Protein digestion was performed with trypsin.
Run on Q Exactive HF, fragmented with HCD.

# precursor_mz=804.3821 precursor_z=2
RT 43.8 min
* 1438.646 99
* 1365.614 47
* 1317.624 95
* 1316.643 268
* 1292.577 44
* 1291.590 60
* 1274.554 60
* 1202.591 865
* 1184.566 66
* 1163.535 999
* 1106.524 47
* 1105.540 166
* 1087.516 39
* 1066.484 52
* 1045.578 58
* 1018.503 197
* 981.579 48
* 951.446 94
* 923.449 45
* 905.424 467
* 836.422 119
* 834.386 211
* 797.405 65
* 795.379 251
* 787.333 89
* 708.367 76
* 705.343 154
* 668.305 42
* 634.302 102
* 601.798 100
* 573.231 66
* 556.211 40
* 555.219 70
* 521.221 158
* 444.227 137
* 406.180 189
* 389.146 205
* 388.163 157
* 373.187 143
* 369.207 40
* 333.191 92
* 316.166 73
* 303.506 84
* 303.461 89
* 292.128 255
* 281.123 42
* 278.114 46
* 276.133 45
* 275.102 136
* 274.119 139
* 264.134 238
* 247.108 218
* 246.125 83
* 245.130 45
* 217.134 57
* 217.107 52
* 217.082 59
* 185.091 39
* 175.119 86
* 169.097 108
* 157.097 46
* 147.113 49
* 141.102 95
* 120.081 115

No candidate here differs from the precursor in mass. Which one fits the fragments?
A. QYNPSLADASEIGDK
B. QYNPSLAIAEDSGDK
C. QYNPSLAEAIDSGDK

It is C, QYNPSLAEAIDSGDK. Matched b and y ion counts: 10 for A, 11 for B and 13 for C.

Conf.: near certain
Fragment assignments: 147.11 (y1), 157.10 (internal PS-CO), 185.09 (internal PS), 264.13 (a2), 274.12 (b2-H2O), 275.10 (b2-NH3), 278.11 (internal YN), 292.13 (b2), 388.16 (b3-H2O), 389.15 (b3-NH3), 406.18 (b3), 521.22 (y5), 573.23 (b5-NH3), 601.80 (y12²⁺), 634.30 (y6), 705.34 (y7), 795.38 (p-H2O²⁺), 834.39 (y8), 905.42 (y9), 1018.50 (y10), 1087.52 (y11-H2O), 1105.54 (y11), 1184.57 (b11-H2O), 1202.59 (b11), 1316.64 (y13)